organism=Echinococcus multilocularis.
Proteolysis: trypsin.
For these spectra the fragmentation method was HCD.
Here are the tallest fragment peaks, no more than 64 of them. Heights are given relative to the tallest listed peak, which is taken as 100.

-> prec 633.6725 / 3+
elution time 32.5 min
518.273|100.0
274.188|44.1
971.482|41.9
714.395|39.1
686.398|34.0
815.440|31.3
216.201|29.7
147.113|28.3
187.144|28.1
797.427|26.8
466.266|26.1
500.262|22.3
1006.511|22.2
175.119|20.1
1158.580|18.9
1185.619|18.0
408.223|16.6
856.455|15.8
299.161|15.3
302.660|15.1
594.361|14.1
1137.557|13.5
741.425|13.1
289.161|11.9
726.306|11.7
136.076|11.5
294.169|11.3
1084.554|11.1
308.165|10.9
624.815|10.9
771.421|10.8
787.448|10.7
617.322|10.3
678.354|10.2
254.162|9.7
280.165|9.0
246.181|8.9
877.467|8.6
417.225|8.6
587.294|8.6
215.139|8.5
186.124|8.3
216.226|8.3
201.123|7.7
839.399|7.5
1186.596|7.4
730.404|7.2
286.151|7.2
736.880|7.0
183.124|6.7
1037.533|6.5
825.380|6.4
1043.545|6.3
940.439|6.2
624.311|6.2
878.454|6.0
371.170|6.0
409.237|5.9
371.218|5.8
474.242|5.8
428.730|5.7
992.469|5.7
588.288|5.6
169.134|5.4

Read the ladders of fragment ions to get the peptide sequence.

A precursor at m/z 633.6725 with charge 3+ means a neutral mass of 1897.996 Da.

Here is the y series, read from the C-terminus and starting from water plus a proton (19.018):
y1 147.113: +128.095 = K
y2 246.181: +99.068 = V
y3 409.237: +163.056 = Y
y4 466.266: +57.029 = G
y5 594.361: +128.095 = K
y6 741.425: +147.064 = F
y7 856.455: +115.030 = D
y8 971.482: +115.027 = D
y9 1084.554: +113.072 = L/I
y10 1185.619: +101.065 = T
Between the last y ion and the whole peptide (MH+): 713.38 = residues not identified by this step

b ions read from the N-terminal end; the starting point is a proton (1.007):
b2 254.162: +253.155 = a gap (could be P + R, in either order)
b3 417.225: +163.063 = Y
b4 518.273: +101.048 = T
b6 714.395: +196.122 = a gap (could be P + V, in either order)
b7 815.440: +101.045 = T
b9 1043.545: +228.105 = a gap (could be D + L/I, or E + V, or M + P, or N + N, in either order)
b10 1158.580: +115.035 = D

Partial sequence: {253.155}YT{196.122}TLDDFKGYVK. Each L may be isoleucine.

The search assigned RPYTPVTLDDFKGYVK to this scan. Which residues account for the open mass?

RP accounts for the 253.155 gap (calc. 253.154).
PV accounts for the 196.122 gap (calc. 196.121).
Peptide mass: 1897.994 Da (calculated).

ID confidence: very high, 99%
Fragment matches: Imm-Y 136.08; y1 147.11; KG internal 186.12; TL-CO internal 187.14; VT internal 201.12; TL internal 215.14; y2 246.18; b2 254.16; b5-H2O^2+ 299.16; b5^2+ 308.17; y6^2+ 371.22; b7^2+ 408.22; y3 409.24; b3 417.23; y7^2+ 428.73; y4 466.27; b4-H2O 500.26; b4 518.27; y5 594.36; a6 686.40; b6 714.40; b13-H2O^2+ 736.88; y6 741.43; a7 787.45; b7-H2O 797.43; b7 815.44; y7 856.46; y8 971.48; b9 1043.55; y9 1084.55; b10 1158.58; y10 1185.62
Likely co-fragmented peptide: KMEFLLDDVR, charge 2, m/z 633.33; its peaks: y1 175.12; y2 274.19; y5 617.32; y6 730.40; b8 992.47; y9 1137.56